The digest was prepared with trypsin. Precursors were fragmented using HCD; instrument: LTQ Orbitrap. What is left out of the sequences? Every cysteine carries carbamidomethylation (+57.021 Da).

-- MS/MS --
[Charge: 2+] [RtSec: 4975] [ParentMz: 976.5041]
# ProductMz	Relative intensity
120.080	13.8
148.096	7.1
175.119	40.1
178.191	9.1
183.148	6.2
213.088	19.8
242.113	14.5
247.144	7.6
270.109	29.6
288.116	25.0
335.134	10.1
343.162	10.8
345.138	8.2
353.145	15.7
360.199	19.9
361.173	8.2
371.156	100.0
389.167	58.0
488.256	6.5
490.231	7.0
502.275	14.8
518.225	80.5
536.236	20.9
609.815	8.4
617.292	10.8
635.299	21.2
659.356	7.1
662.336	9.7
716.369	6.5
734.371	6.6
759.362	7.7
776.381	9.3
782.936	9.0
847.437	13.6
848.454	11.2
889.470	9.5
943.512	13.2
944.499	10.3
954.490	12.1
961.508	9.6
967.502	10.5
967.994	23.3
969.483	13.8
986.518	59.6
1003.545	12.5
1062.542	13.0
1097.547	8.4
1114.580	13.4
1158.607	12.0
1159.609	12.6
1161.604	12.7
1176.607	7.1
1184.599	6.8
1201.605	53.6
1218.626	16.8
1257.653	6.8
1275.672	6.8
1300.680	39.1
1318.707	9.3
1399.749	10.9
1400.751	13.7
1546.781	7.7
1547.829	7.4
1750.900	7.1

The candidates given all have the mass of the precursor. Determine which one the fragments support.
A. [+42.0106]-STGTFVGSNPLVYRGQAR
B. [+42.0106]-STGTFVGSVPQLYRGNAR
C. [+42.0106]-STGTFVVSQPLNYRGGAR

C
b and y ions matched to peaks: 6 for A, 7 for B and 13 for C.

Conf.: 99%
Explained peaks:
371.156,b4-H2O
518.225,b5-H2O
986.518,y9-NH3
389.167,b4
1201.605,y11-NH3
175.119,y1
1300.680,y12-NH3
270.109,b3-H2O
288.116,b3
967.994,parent-NH3(2+)
635.299,b6
536.236,b5
360.199,y4
213.088,b2-H2O
1218.626,y11
502.275,y9(2+)
120.080,imm. F
1400.751,y13-NH3 M+1
1114.580,y10-NH3
1159.609,b11
1003.545,y9
1399.749,y13-NH3
617.292,b6-H2O
967.502,parent-H2O(2+)
662.336,y6-NH3
889.470,y8-NH3
776.381,y7-NH3
609.815,y11(2+)
361.173,a4
247.144,int FV
659.356,y12(2+)
734.371,b7
716.369,b7-H2O